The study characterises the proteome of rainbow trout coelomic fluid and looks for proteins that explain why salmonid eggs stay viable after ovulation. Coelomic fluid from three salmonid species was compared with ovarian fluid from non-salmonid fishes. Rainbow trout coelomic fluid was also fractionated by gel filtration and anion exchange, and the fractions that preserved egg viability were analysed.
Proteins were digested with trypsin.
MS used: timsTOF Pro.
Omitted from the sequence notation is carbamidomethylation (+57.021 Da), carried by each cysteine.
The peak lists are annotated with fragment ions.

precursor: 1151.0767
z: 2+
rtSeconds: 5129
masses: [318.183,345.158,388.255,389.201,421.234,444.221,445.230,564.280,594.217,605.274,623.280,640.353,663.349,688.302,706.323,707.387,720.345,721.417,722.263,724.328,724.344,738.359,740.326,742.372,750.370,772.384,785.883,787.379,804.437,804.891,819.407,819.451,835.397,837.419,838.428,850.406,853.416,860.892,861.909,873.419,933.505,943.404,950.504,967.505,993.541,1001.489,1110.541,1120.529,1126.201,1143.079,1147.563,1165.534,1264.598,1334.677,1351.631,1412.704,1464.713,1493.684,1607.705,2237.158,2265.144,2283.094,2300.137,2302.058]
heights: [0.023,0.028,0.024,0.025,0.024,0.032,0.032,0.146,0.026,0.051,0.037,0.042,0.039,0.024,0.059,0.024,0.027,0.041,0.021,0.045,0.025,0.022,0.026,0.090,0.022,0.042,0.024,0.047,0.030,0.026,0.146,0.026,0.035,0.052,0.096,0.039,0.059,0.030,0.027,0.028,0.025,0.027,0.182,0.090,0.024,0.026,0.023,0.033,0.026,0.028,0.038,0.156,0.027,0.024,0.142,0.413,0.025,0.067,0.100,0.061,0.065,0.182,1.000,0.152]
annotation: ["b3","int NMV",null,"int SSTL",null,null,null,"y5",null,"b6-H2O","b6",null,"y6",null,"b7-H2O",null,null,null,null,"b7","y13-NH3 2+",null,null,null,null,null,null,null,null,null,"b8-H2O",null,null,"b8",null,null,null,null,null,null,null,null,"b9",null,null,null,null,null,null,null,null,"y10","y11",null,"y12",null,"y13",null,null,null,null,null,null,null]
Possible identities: {"VFAMSSTLISVQENMVCSAVK": "fairly confident, 90%"}
Error: +7.6 ppm | Intensity explained: 26% | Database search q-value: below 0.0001 | From protein: Complement C3 (LOC106605128, A0ABM3ETF7) | Residues: 1087-1107 | Order not shown by the fragments: V1-A3, M4-S6, Q12-M15, C17-K21